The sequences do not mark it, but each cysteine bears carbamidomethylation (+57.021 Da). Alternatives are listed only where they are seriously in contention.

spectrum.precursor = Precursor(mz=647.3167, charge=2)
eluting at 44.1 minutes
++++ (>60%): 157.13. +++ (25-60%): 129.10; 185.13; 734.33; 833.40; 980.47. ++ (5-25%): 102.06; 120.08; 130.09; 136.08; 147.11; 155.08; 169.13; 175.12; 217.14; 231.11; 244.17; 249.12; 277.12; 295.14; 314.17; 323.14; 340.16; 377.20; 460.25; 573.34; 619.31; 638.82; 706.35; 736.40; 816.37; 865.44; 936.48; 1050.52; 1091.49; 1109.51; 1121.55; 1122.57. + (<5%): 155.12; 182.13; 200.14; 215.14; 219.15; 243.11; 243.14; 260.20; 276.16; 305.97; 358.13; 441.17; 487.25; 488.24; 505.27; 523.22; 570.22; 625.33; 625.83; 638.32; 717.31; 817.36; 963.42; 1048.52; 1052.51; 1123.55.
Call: ALEFVDNQTEK - 0.99
Monoisotopic mass: 1292.6248 Da | Error: -4.6 ppm | Matched intensity: 65% | Cleavages seen: 9 of 10 | Observed mass: 1292.619 Da
Explained peaks: a(2) at 157.13, b(2) at 185.13, y(6) at 734.33, y(7) at 833.40, y(1)-H2O at 129.10, y(8) at 980.47, y(9) at 1109.51, y(5) at 619.31, b(3) at 314.17, y(3) at 377.20, int. EF-CO at 249.12, immonium F at 120.08, y(1) at 147.11, immonium E at 102.06, y(9)-H2O at 1091.49, y(1)-NH3 at 130.09, int. EF at 277.12, y(7)-NH3 at 816.37, int. NQ at 243.11, y(4)-NH3 at 488.24, y(6)-NH3 at 717.31, y(2) at 276.16, y(4) at 505.27, int. DNQ at 358.13, y(4)-H2O at 487.25

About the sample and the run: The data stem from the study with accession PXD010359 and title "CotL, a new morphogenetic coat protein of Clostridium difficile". The sample originates from Clostridioides difficile 630. Conditions of this sample: strain: 630; material: spores; extract: total spore proteins, urea 8 M. Proteins were proteolysed with trypsin. MS2 spectra: HCD, acquired on Q Exactive HF.